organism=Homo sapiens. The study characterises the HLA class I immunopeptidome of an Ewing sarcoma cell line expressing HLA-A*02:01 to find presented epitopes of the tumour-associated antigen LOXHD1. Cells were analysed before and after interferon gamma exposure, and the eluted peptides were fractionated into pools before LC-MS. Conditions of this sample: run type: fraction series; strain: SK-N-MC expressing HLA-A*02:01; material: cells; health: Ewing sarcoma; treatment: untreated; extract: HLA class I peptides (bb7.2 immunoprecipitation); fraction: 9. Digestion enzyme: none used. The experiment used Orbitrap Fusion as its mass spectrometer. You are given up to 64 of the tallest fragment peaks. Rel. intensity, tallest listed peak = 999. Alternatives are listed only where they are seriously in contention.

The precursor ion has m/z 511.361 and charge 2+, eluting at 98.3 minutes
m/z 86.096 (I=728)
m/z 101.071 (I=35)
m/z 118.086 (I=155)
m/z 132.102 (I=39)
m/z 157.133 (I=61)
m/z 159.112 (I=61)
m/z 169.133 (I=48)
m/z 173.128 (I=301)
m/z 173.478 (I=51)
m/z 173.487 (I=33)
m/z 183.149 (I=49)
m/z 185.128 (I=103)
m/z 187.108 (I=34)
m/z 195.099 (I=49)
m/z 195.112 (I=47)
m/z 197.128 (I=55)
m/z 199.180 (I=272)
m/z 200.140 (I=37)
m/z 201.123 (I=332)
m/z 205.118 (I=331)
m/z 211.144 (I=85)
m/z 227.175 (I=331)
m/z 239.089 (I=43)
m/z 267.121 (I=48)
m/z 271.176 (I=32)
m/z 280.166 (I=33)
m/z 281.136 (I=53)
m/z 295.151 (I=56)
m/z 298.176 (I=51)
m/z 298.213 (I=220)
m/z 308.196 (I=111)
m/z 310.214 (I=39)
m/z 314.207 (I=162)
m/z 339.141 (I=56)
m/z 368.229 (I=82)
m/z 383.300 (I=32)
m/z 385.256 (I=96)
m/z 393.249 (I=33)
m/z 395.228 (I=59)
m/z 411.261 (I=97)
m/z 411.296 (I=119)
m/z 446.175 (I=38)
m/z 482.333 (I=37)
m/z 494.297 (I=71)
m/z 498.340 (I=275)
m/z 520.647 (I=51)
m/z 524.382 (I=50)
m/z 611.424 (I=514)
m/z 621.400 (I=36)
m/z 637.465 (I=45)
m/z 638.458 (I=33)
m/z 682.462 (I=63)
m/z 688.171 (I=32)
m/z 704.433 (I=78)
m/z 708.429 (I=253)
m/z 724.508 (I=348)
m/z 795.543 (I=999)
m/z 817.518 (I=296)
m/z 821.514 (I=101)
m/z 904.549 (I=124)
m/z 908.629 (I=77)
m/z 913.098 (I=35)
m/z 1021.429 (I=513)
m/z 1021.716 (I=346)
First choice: ILAILIPRL 0.50 or LLAILIPRL 0.50
Precursor neutral mass: 1020.707 Da
Explained peaks for the leading candidate:
132.102 y1
385.256 y3
498.340 y4
611.424 y5
724.508 y6
795.543 y7
908.629 y8
227.175 b2
298.213 b3
411.296 b4
524.382 b5
637.465 b6
271.176 y2-NH3
368.229 y3-NH3
199.180 a2
383.300 a4
1021.716 parent
157.133 internal-LA-CO
183.149 internal-IP-CO
185.128 internal-LA
211.144 internal-IP
86.096 Imm-L/I
Probable second peptide in the scan: TVLPVPPLSV/2 at m/z 511.32, with y1 118.086, b2 201.123, y2 205.118, b3 314.207, b4 411.261, b7 704.433, y7 708.429, b8 817.518, y8 821.514, b9 904.549